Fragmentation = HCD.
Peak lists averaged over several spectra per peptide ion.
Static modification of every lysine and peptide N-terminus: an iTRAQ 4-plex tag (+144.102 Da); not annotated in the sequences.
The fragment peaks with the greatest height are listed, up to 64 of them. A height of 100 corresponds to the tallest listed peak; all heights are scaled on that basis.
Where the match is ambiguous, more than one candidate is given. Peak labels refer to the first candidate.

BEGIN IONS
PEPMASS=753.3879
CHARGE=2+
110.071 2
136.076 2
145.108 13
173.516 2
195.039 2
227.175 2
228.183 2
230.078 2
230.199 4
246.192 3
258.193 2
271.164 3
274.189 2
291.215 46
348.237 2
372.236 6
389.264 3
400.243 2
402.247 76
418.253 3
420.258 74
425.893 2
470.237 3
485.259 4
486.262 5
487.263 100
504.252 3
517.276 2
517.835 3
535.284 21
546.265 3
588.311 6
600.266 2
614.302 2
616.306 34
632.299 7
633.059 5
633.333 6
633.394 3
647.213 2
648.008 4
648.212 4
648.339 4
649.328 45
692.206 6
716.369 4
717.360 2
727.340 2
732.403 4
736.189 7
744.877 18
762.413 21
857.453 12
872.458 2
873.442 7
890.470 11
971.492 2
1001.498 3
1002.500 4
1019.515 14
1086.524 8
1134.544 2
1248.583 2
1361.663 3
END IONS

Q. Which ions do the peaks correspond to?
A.
291.215 → y_1 +K
420.258 → y_2 +E
535.284 → y_3 +D
649.328 → y_4 +N
762.413 → y_5 +I
890.470 → y_6 +Q
1019.515 → y_7 +E
1134.544 → y_8 +D
1248.583 → y_9 +N
258.193 → b_1 +I
372.236 → b_2 +N
487.263 → b_3 +D
616.306 → b_4 +E
857.453 → b_6 +QI
971.492 → b_7 +N
1086.524 → b_8 +D
274.189 → y_1-17
402.247 → y_2-18
517.276 → y_3-18
632.299 → y_4-17
872.458 → y_6-18
873.442 → y_6-17
1001.498 → y_7-18
470.237 → b_3-17
727.340 → b_5-17
230.199 → a_1
588.311 → a_4
744.877 → prec-17^2+
230.078 → internal ND
145.108 → whole tag
1002.500 → y_7-18 isotope

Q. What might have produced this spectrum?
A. INDEQINDEK
Certainty: 99%